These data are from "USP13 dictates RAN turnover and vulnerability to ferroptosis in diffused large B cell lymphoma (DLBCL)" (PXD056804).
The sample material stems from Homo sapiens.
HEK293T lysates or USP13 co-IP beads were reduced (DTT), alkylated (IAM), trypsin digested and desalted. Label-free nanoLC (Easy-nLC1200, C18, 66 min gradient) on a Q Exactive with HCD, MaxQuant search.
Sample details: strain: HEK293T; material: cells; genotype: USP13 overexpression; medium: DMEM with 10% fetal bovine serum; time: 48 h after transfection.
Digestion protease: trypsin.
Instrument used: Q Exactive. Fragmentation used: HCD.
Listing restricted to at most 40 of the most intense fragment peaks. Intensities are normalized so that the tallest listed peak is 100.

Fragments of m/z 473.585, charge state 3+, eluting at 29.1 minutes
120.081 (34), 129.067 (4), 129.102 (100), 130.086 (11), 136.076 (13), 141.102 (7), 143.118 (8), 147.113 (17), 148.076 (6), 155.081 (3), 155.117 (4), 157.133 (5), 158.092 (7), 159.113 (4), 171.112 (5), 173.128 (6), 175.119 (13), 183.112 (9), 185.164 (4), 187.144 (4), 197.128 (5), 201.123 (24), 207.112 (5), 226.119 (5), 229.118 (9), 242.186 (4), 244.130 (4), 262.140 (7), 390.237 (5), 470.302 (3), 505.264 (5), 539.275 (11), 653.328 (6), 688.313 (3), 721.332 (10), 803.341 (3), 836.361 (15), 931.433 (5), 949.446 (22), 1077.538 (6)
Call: LDIKLDSEDKDK
Certainty: high, 99%
Modified residues: none; Elemental formula: C60H103N15O24; Theoretical neutral mass: 1417.7300 Da; Intensity explained: 62%; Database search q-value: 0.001; Source protein: Elongation factor 2 (EEF2, P13639); Residues: 319-330; Organism: Homo sapiens; Residues whose order the peaks leave open: S7-E8
Explained peaks: 147.11 is y1 +K; 262.14 is y2 +D; 390.24 is y3 +K; 505.26 is y4 +D; 721.33 is y6 +SE; 836.36 is y7 +D; 949.45 is y8 +L; 1077.54 is y9 +K; 539.28 is y9++; 653.33 is y11++ +DI; 229.12 is b2 +LD; 470.30 is b4 +IK; 129.10 is y1-H2O; 130.09 is y1-NH3; 244.13 is y2-H2O; 931.43 is y8-H2O; 201.12 is a2